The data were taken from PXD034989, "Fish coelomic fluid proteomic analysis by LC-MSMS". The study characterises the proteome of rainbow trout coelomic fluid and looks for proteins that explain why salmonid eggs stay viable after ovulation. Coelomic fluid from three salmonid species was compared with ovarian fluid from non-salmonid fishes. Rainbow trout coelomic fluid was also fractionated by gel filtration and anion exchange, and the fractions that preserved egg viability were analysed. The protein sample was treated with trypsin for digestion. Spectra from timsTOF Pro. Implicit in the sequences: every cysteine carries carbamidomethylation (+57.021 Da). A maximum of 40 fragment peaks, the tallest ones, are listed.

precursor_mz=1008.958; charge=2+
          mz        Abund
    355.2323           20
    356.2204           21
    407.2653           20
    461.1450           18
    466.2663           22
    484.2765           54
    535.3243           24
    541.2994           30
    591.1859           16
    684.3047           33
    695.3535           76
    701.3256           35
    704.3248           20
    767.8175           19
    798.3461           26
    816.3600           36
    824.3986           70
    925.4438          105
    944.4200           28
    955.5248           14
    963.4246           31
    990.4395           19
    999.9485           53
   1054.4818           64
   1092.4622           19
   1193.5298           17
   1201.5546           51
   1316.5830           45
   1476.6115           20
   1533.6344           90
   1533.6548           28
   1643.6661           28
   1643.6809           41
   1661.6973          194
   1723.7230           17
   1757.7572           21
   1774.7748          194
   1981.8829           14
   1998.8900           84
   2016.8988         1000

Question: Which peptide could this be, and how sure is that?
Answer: ELLQGCDFETECQLFK (near certain, 99%)

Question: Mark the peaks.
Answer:
p: 2016.8988
y13: 1661.6973
y14: 1774.7748
y7: 925.4438
y12: 1533.6344
y5: 695.3535
y6: 824.3986
y8: 1054.4818
b4: 484.2765
p-H2O++: 999.9485
y9: 1201.5546
y10: 1316.5830
y13-H2O: 1643.6809
b7: 816.3600
b6: 701.3256
b6-NH3: 684.3047
b8: 963.4246
b5: 541.2994
b7-H2O: 798.3461
y4: 535.3243
b4-H2O: 466.2663
b3: 356.2204
y14-NH3: 1757.7572
LLQ internal: 355.2323
y11: 1476.6115
y3: 407.2653
b9: 1092.4622
QGCD internal: 461.1450
b14: 1723.7230

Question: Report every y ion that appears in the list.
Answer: y3, y4, y5, y6, y7, y8, y9, y10, y11, y12, y13 and y14.

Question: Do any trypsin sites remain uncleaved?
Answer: Zero missed sites.

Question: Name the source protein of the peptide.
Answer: Multiple inositol polyphosphate phosphatase 1 (LOC116055165, A0A8C9ZC02, Sander lucioperca), residues 445 to 460.

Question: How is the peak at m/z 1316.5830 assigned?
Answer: Peak m/z 1316.5830 -> y10: the last 10 residues (DFETECQLFK), charge 1+.